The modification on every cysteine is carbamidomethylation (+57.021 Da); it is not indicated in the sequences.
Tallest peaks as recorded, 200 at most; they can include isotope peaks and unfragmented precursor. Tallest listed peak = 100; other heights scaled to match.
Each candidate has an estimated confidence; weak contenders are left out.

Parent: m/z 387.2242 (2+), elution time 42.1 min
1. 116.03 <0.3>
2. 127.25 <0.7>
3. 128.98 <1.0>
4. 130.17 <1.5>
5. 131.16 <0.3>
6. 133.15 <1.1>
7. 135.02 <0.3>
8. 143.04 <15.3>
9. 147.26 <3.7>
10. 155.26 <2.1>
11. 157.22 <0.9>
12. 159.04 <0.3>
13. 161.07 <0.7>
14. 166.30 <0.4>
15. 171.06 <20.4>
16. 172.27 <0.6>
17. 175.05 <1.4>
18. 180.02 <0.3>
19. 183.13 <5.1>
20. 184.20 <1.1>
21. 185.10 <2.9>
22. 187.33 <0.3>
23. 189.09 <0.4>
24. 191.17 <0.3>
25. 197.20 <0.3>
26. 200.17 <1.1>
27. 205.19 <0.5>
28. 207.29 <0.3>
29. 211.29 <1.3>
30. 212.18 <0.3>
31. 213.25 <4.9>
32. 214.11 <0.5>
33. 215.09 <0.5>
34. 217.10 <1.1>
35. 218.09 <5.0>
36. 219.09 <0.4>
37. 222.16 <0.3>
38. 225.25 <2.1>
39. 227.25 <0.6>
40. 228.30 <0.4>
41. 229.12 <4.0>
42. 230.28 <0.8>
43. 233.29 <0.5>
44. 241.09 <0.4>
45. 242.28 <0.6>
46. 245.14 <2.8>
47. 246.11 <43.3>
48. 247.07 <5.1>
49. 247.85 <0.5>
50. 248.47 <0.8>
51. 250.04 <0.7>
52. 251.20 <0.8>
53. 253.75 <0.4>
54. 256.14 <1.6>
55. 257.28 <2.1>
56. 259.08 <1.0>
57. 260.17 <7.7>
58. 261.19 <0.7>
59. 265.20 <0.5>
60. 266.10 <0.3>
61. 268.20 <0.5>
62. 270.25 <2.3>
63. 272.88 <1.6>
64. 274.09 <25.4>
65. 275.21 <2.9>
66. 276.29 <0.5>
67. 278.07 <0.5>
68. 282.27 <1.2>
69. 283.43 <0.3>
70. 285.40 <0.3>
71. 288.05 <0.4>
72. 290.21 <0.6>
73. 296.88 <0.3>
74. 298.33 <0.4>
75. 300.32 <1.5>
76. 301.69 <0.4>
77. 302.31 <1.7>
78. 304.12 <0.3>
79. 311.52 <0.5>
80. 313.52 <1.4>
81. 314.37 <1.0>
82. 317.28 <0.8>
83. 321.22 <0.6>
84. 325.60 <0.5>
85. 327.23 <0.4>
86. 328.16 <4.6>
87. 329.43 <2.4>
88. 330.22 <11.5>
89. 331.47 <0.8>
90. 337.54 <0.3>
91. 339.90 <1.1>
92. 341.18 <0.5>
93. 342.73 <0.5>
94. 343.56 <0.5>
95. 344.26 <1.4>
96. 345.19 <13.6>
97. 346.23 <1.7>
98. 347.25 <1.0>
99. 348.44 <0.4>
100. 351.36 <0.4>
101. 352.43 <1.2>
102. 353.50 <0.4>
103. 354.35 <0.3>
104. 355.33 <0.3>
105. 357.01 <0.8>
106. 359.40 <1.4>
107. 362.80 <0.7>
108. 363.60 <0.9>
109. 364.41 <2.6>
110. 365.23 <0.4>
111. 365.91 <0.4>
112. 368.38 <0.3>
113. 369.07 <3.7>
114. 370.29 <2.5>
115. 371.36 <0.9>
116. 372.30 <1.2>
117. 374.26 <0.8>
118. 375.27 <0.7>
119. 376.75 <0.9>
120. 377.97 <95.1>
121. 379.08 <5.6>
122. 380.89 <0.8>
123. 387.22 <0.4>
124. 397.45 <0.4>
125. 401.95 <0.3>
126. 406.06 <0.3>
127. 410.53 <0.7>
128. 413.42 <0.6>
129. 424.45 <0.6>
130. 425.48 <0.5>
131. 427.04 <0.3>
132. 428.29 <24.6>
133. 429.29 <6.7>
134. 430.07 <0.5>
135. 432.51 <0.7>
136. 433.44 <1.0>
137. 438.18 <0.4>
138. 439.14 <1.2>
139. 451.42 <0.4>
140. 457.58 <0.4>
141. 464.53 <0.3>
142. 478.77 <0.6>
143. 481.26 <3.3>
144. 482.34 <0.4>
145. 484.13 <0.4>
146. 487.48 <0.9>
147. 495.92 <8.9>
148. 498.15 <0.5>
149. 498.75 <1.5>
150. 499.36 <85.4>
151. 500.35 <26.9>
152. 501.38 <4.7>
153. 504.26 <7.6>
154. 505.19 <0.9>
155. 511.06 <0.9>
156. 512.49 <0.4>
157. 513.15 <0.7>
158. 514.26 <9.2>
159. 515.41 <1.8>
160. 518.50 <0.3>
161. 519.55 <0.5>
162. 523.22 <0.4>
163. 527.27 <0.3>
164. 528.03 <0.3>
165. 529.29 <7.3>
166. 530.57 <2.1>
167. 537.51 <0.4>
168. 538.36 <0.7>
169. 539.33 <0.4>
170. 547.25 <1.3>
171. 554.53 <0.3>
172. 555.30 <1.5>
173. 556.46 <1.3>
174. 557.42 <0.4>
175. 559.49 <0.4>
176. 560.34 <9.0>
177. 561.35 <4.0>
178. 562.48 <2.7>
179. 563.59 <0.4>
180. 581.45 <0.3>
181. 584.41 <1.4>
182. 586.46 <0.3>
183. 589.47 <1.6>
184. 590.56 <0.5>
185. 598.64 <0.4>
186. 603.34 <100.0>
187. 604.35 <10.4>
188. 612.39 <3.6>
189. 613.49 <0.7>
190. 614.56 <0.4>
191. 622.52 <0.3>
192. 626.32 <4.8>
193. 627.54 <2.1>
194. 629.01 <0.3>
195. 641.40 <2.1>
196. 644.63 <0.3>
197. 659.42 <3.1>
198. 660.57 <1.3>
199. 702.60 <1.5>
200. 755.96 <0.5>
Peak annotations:
| m/z | ion |
|---|---|
| 260.17 | y2 +LK |
| 504.26 | y4 +ED |
| 603.34 | y5 +V |
| 171.06 | b2 +AV |
| 270.25 | b3 +V |
| 514.26 | b5 +ED |
| 143.04 | a2 |
| 377.97 | parent-18(2+) |
| 505.19 | y4 M+1 |
| 515.41 | b5 M+1 |
| 604.35 | y5 M+1 |
Possible identities:
  AVVEDLK | 0.85
Chemical formula: C34H60N8O12 | Monoisotopic mass: 772.4331 Da | Intensity explained: 37% | Bonds covered: 3 of 6 | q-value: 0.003 | Observed mass: 772.434 Da

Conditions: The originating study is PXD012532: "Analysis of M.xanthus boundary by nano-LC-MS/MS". Sample: Myxococcus xanthus DK 1622. Recorded for this sample: strain: DK1622; material: colony cells from interaction zone; medium: CTT agar (1.5%); pairing: wild type with wild type (non-boundary); genotype: wild type. The proteins had been digested by trypsin. The mass spectrometer used was LTQ Orbitrap Velos, with CID as the fragmentation method. MS2 resolution: low (0.5 m/z tolerance).